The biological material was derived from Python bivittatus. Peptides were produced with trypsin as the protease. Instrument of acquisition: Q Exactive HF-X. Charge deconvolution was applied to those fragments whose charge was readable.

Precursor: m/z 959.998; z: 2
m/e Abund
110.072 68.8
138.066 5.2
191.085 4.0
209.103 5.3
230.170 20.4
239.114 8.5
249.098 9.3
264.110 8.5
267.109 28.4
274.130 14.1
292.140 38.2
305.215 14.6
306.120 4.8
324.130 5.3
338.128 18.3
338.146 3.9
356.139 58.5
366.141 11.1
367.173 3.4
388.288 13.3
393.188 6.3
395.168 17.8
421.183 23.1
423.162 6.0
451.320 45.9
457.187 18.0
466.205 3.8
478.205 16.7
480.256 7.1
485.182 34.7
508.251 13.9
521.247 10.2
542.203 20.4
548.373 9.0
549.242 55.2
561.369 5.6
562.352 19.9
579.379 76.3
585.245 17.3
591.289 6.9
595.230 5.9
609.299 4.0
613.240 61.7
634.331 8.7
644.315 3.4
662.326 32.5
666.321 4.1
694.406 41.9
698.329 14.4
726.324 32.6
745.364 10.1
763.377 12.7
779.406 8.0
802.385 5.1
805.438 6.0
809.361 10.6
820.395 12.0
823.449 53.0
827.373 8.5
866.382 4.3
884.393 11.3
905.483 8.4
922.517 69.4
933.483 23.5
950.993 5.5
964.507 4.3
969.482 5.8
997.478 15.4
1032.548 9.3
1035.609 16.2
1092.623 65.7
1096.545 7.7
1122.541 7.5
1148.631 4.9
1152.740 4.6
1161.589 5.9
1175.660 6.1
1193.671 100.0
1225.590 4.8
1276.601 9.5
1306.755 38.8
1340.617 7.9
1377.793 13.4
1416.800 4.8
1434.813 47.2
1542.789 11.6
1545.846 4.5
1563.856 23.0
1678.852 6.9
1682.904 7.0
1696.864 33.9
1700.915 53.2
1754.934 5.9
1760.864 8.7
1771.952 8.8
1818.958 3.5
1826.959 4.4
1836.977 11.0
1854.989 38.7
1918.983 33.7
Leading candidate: M[+15.9949]AHEGAITGIVEDQK[+304.2071] [70%]; alternatively MAH[+15.9949]EGAITGIVEDQK[+304.2071] [25%]
These differ only in where the modification sits.
Species: Python bivittatus; Observed mass: 1917.981 Da
Assigned peaks (best match): 1193.671 -> y8, 579.379 -> y2, 922.517 -> y5, 110.072 -> imm(H), 1092.623 -> y7, 613.240 -> b6, 356.139 -> b3, 549.242 -> b6-CH4SO, 1700.915 -> y13, 823.449 -> y4, 1434.813 -> y11, 451.320 -> y1, 694.406 -> y3, 1306.755 -> y9, 292.140 -> b3-CH4SO, 485.182 -> b4, 1918.983 -> parent, 726.324 -> b7, 662.326 -> b7-CH4SO, 267.109 -> int(HE), 933.483 -> b10-CH4SO, 421.183 -> b4-CH4SO, 1563.856 -> y12, 542.203 -> b5, 562.352 -> y2-NH3, 338.128 -> b3-H2O, 457.187 -> a4, 395.168 -> int(AHEG), 585.245 -> a6, 478.205 -> b5-CH4SO, 1035.609 -> y6, 997.478 -> b10, 305.215 -> whole tag, 698.329 -> a7, 1377.793 -> y10, 763.377 -> b8-CH4SO, 820.395 -> b9-CH4SO, 884.393 -> b9, 809.361 -> b8-H2O, 249.098 -> int(HE-H2O), 1032.548 -> b11-CH4SO, 1771.952 -> y14, 827.373 -> b8, 239.114 -> int(HE-CO), 905.483 -> y5-NH3, 1340.617 -> b13, 1096.545 -> b11, 1682.904 -> y13-H2O, 1175.660 -> y8-H2O, 805.438 -> y4-H2O, 1754.934 -> y14-NH3, 1161.589 -> b12-CH4SO, 595.230 -> b6-H2O, 969.482 -> a10, 561.369 -> y2-H2O, 950.993 -> parent-H2O²⁺, 209.103 -> int(AH), 324.130 -> int(HEG), 1225.590 -> b12, 306.120 -> int(HEG-H2O), 1416.800 -> y11-H2O, 1545.846 -> y12-H2O, 866.382 -> b9-H2O, 191.085 -> a2, 338.146 -> int(AHE)